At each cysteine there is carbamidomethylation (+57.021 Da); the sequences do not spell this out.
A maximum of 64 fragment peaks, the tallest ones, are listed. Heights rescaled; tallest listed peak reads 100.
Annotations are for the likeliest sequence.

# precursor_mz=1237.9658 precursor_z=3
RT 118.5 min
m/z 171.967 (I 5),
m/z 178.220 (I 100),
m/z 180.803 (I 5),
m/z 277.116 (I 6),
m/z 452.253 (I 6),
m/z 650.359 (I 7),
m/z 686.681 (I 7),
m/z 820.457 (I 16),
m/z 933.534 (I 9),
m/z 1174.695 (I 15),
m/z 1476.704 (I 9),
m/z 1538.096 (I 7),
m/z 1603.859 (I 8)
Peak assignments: 650.359 is y6, 820.457 is y8, 933.534 is y9, 1174.695 is y12, 1603.859 is y17
Likeliest peptide: QDVYDLLK(+114.04)TNLYQDDAVTGEAAGLALGLVM(+15.99)LGSK (0.60)
Precursor neutral mass: 3710.876 Da

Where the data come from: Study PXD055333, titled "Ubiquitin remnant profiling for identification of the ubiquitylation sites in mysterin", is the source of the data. The sample derives from Homo sapiens. Experimental condition: strain: HEK293T; material: cells; genotype: mysterin wild type overexpression; extract: K-ε-GG ubiquitin remnant peptide enrichment. Protein cleavage by trypsin. Data were collected with HCD fragmentation on Orbitrap Fusion Lumos.